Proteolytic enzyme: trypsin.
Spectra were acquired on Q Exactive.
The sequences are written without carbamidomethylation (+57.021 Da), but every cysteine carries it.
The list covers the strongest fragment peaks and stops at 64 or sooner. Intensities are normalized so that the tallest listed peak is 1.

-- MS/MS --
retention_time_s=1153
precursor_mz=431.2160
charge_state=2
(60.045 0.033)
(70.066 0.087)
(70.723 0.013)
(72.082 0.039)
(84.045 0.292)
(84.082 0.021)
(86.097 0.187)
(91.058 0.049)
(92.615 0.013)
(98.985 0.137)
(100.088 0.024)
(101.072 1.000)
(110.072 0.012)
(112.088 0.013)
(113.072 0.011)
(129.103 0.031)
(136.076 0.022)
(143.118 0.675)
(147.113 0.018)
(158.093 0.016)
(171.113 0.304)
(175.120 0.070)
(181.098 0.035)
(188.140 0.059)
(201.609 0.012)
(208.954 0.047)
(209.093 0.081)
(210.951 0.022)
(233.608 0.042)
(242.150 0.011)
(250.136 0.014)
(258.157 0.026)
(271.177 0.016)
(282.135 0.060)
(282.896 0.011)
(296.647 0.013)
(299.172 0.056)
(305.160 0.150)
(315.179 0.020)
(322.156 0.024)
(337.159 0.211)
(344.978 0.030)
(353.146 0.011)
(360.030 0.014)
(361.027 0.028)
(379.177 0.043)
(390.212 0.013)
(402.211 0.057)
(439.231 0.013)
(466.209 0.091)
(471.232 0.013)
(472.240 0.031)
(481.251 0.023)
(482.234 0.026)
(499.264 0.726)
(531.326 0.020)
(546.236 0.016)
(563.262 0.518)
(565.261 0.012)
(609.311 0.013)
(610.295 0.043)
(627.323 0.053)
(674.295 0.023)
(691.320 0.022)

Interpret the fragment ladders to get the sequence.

The 2+ precursor at m/z 431.2160 corresponds to a neutral mass of 860.417 Da.

y-ion ladder, read starting at the C-terminus, from H2O plus a proton (19.018):
y1 175.120: +156.102 = R
y2 322.156: +147.036 = M(+15.99)
y3 379.177: +57.021 = G
y4 466.209: +87.032 = S
y5 563.262: +97.053 = P
y6 691.320: +128.058 = Q
Step from the final y ion to the whole peptide (MH+): 170.10 = possibly A + V, or G + L/I (order not shown)

b fragments, read from the N-terminus, starting with one proton (1.007):
b2 171.113: +170.106 = possibly A + V, or G + L/I (order not shown)
b3 299.172: +128.059 = Q

Combined: {170.106}QPSGM[Oxidation]R. These steps give only the mass of each gap.

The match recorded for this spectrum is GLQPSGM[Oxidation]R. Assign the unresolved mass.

170.106: GL, 170.106 by calculation
Peptide mass: 860.417 Da (calculated).

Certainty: 99%
Assigned peaks: y1 +R (175.120), y2 +M[Oxidation] (322.156), y3 +G (379.177), y4 +S (466.209), y4^2 (233.608), y5 +P (563.262), y5^2 (282.135), y6 +Q (691.320), b2 +GL (171.113), b3 +Q (299.172), y1-17 (158.093), y2-64 (258.157), y3-64 (315.179), y4-64 (402.211), y4-64^2 (201.609), y5-64 (499.264), y5-17 (546.236), y5-64^2 (250.136), y6-64 (627.323), y6-17 (674.295), y6-18^2 (337.159), a2 (143.118), a3 (271.177), LQ internal (242.150), immonium S (60.045), immonium P (70.066), immonium Q-17 (84.045), immonium L/I (86.097), immonium Q (101.072), immonium R-17 (112.088)